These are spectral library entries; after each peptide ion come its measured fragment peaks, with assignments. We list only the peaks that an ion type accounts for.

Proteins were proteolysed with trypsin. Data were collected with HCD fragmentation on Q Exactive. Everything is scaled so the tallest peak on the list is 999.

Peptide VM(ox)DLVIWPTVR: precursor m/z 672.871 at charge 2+
175.12 346 y1
183.11 397 b2-CH4SO
247.11 310 b2
362.14 760 b3
376.15 340 internal M(ox)DL
455.26 267 y4-NH3
472.29 861 y4
475.22 400 b4
658.37 550 y5
771.45 999 y6
870.51 905 y7
1098.62 596 y9
Probability: 99%

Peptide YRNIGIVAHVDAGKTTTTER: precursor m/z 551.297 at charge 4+
175.12 999 y1
186.12 340 internal GK
209.10 397 internal AH
209.14 469 internal HV-CO
237.13 348 internal HV
303.15 225 b2-NH3
506.26 629 y4
589.80 330 y11++
604.32 510 b5
607.30 670 y5
619.84 550 b11++
708.35 729 y6
816.47 296 b7
887.51 898 b8
Probability: 99%